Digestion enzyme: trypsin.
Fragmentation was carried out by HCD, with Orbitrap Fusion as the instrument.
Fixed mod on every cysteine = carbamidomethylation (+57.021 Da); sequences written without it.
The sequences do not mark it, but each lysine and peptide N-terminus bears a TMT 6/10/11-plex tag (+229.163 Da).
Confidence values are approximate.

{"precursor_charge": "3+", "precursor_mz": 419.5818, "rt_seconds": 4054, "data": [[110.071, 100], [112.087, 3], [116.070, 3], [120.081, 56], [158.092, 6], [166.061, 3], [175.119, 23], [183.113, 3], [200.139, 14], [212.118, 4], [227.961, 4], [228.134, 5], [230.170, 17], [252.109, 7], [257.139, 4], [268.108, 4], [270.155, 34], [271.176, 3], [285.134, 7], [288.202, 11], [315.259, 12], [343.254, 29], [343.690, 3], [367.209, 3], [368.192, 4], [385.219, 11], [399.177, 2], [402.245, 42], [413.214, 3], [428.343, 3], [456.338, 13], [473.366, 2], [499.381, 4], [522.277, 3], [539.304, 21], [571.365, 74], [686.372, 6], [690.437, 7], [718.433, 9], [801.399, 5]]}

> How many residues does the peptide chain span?
Residue count: 8.

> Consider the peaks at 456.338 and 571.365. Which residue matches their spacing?
Measured gap 115.027 versus residue mass 115.027: a match to aspartate (D).

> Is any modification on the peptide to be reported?
No, none.

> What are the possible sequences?
LLDFHNIR, confident

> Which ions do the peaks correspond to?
{"110.071": "Imm-H", "112.087": "Imm-R-NH3", "120.081": "Imm-F", "158.092": "y1-NH3", "175.119": "y1", "200.139": "internal-NI-CO", "228.134": "internal-NI", "230.170": "cleaved tag", "252.109": "internal-HN", "257.139": "internal-FH-CO", "270.155": "y4^2", "271.176": "y2-NH3", "285.134": "internal-FH", "288.202": "y2", "315.259": "a1", "343.254": "b1", "343.690": "y5^2", "385.219": "y3-NH3", "399.177": "internal-FHN", "402.245": "y3", "428.343": "a2", "456.338": "b2", "522.277": "y4-NH3", "539.304": "y4", "571.365": "b3", "686.372": "y5", "690.437": "a4", "718.433": "b4", "801.399": "y6"}

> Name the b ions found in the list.
b1, b2, b3 and b4.

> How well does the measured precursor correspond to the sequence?
Calc. m/z 419.5819, error -0.3 ppm.

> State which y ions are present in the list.
y1, y2, y3, y4, y5 and y6.

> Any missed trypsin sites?
Missed cleavages: none.